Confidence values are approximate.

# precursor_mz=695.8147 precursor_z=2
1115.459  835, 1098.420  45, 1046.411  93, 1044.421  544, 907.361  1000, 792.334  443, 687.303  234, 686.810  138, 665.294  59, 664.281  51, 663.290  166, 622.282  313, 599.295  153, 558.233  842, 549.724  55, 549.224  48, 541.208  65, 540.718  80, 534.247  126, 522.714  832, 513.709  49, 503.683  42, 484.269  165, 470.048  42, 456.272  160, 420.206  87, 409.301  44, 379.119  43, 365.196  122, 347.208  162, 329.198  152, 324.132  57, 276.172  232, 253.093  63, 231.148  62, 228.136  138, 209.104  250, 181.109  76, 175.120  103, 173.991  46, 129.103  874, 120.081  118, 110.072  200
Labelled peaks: 907.361 is y7 | 558.233 is y9²⁺ | 1115.459 is y9 | 522.714 is y8²⁺ | 1044.421 is y8 | 792.334 is y6 | 622.282 is y10²⁺ | 209.104 is int(AH) | 687.303 is precursor-NH3²⁺ | 276.172 is b2 | 110.072 is Imm-H | 663.290 is y5 | 484.269 is b4 | 347.208 is b3 | 456.272 is a4 | 599.295 is b5 | 329.198 is b3-H2O | 686.810 is precursor-H2O²⁺ | 534.247 is y4 | 120.081 is Imm-F | 175.120 is y1 | 420.206 is y3 | 181.109 is int(AH-CO) | 253.093 is int(HD) | 324.132 is int(AHD) | 549.724 is y9-NH3²⁺ | 513.709 is y8-H2O²⁺ | 549.224 is y9-H2O²⁺
Plausible peptides: {"FKAHDEENAC(pam)R": 0.99}
Chemical formula: C57H87N19O20S
Calculated monoisotopic mass: 1389.6095 Da
Precursor error: +3.8 ppm
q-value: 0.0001
Neutral mass: 1389.615 Da
Stretches of unproven order: A9-C10

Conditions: Origin (species): Desulfofundulus sp. TPOSR. The sample: strain: TPOSR (DSM 110707); genome: GCF_011393055.1; material: cells; treatment: lactate (20 mM) as electron donor; time: mid-exponential phase. The digesting enzyme was trypsin. Acquisition: HCD on Orbitrap Exploris 480.